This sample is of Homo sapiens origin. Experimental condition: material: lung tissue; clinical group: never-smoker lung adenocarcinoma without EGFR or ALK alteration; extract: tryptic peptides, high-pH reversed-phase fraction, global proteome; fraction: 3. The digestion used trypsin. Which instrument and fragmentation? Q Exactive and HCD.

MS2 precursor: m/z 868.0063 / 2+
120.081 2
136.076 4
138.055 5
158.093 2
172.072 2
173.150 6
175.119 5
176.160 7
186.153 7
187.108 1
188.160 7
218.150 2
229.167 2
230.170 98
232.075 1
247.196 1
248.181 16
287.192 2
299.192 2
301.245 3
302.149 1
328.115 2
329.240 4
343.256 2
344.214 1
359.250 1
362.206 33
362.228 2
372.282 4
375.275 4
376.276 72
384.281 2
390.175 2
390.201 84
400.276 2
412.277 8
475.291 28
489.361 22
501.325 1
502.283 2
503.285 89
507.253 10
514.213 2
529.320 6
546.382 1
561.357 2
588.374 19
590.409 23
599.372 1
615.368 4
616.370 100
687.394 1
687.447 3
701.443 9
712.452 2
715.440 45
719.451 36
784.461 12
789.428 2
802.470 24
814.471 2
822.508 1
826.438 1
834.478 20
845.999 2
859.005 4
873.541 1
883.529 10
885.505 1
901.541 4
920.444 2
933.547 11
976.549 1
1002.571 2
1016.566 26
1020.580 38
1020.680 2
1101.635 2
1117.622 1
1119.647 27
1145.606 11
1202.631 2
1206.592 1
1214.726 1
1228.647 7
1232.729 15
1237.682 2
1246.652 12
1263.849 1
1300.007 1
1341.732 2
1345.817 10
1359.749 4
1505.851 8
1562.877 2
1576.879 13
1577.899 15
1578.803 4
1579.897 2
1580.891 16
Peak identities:
616.37 → b3
230.17 → whole tag
503.29 → b2
390.20 → b1
376.28 → y1
715.44 → b4
1020.58 → y7
719.45 → y4
362.21 → a1
475.29 → a2
1119.65 → y8
1016.57 → b7
802.47 → b5
590.41 → y3
489.36 → y2
834.48 → y5
588.37 → a3
1232.73 → y9
1246.65 → b9
784.46 → b5-H2O
1145.61 → b8
933.55 → y6
883.53 → b6-H2O
1345.82 → y10
701.44 → y4-H2O
1228.65 → b9-H2O
901.54 → b6
859.01 → prec-H2O++
1359.75 → b10
687.45 → a4
502.28 → y7-NH3++
1002.57 → y7-H2O
1101.64 → y8-H2O
1341.73 → b10-H2O
359.25 → y1-NH3
187.11 → int(VS)
1214.73 → y9-H2O
873.54 → a6
Sequence: [TMT6plex]-C[Carbamidomethyl]LIVSVDETIK[TMT6plex]
Confidence in the match: high, 99%
Mods: a TMT 6/10/11-plex tag on the N-terminus, carbamidomethylation on C1 and a TMT 6/10/11-plex tag on K11
Elemental formula: C71[13C]8H137N15[15N]2O23S
Theoretical neutral mass: 1734.0003 Da
Share of listed intensity explained: 80%
Cleavages seen: 10 of 10
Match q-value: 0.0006
Protein: T-complex protein 1 subunit eta (CCT7, Q99832)
Residues: 511-521
Species: Homo sapiens
Cleavage: one end was not made by the enzyme